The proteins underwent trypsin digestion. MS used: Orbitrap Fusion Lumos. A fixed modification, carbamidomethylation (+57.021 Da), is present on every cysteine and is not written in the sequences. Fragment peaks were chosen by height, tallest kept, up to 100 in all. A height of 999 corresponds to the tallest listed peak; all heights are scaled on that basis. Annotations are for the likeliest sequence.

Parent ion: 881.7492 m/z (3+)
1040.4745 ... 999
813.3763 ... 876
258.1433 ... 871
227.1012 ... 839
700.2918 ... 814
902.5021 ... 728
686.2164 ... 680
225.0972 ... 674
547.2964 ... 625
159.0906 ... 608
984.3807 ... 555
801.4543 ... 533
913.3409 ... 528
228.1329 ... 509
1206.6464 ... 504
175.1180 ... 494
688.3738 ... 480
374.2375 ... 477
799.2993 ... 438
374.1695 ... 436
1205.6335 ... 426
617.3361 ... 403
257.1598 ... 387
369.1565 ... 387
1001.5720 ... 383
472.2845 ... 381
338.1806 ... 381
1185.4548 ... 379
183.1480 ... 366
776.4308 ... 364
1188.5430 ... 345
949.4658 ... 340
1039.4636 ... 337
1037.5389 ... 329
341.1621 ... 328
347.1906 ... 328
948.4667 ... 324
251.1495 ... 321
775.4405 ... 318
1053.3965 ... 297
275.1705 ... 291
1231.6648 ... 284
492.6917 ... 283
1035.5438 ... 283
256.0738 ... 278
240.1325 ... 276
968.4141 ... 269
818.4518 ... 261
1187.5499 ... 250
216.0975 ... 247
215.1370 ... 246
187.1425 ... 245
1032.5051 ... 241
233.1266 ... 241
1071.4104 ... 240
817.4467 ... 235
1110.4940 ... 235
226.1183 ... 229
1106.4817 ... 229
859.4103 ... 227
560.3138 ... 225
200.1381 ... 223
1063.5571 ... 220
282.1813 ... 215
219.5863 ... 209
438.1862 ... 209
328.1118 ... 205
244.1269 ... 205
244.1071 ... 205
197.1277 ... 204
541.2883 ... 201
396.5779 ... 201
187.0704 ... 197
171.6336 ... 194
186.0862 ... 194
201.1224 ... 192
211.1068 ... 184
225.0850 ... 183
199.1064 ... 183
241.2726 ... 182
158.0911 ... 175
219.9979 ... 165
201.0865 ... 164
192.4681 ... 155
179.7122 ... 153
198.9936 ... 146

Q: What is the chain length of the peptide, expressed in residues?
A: 24 residues long.

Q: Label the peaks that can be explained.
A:
m/z 275.1705: y2 +QK
m/z 374.2375: y3 +V
m/z 560.3138: y4 +W
m/z 617.3361: y5 +G
m/z 688.3738: y6 +A
m/z 801.4543: y7 +L
m/z 902.5021: y8 +T
m/z 1001.5720: y9 +V
m/z 1231.6648: y11 +TE
m/z 225.0972: b2 +SH
m/z 686.2164: b6
m/z 799.2993: b7 +L
m/z 913.3409: b8 +N
m/z 984.3807: b9 +A
m/z 492.6917: b9++
m/z 1071.4104: b10 +S
m/z 1185.4548: b11 +N
m/z 257.1598: y2-H2O
m/z 258.1433: y2-NH3
m/z 1053.3965: b10-H2O
m/z 159.0906: immonium W

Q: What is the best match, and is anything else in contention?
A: SHN[+0.9840]CGELNASNINTEVTLAGWVQK (confidence 95%)

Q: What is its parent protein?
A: Aspartate--tRNA ligase (aspS, A5FKJ2), residues 4 to 27.

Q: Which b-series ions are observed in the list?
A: b2, b6, b7, b8, b9, b10 and b11.

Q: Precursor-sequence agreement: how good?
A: Using the theoretical m/z of 881.7538, one obtains an error of -5.2 ppm.

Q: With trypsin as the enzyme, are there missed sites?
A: Missed cleavages: none.